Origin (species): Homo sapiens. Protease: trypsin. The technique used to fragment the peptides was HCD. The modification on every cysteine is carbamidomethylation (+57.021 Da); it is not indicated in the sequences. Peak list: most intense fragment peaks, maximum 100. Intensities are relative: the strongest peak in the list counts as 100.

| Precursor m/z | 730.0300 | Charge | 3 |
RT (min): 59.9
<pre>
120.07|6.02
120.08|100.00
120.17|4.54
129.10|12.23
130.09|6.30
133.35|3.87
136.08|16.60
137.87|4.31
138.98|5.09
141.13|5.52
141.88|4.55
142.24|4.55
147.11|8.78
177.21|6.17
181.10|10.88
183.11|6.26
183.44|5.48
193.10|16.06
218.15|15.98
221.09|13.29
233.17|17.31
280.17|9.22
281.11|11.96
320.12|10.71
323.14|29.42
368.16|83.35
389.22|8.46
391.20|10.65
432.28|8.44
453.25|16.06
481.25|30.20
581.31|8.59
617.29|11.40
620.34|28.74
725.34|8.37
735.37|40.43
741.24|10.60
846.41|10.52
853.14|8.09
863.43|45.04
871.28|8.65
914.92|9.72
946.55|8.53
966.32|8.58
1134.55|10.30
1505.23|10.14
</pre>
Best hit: GYFIQPTVFGDVQDGMTIAK isolated at M+1 0.90
Calculated monoisotopic mass: 2186.0718 Da | Share of listed intensity explained: 67% | Protein's organism: Homo sapiens | Precursor neutral mass: 2187.068 Da (M+1 peak)
What each peak is: imm. F 120.08, y1-18 129.10, y1-17 130.09, imm. Y 136.08, y1 147.11, a2 193.10, y2 218.15, b2 221.09, int. FGD 320.12, b3 368.16, int. FIQ 389.22, y4 432.28, a4 453.25, b4 481.25, y6 620.34, y7 735.37, y8-17 846.41, y8 863.43, y11 1134.55